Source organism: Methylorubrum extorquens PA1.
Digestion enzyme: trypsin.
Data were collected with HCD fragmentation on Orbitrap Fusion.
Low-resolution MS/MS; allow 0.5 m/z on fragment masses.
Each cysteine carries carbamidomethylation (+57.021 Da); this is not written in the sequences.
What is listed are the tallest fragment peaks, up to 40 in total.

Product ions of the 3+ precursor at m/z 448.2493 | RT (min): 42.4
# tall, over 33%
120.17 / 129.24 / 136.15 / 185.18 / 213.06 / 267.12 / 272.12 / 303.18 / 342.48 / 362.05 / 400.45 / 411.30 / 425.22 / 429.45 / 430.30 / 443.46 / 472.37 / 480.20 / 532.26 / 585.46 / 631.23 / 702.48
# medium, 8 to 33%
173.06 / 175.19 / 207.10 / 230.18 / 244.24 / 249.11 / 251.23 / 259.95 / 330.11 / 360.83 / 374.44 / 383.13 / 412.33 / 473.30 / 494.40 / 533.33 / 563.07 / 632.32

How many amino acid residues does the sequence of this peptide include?
Residues: 12.

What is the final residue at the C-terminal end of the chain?
Arginine (R).

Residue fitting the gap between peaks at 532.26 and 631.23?
gap=98.97; residue=valine (V); residue mass=99.07

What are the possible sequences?
- IVETVVAVNDQR 99%

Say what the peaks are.
175.19 is y1, 185.18 is a2, 213.06 is b2, 303.18 is y2, 443.46 is b4, 532.26 is y4, 533.33 is y4 13C, 631.23 is y5, 632.32 is y5 13C, 702.48 is y6

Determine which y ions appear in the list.
y1, y2, y4, y5 and y6.

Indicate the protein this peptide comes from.
UDP-glucose 6-dehydrogenase (BK022_05820, A0A1S1P9W5), residues 284 to 295; the same sequence is also encoded elsewhere (other genes: 3).

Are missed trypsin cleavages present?
No missed sites.

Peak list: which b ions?
b2 and b4.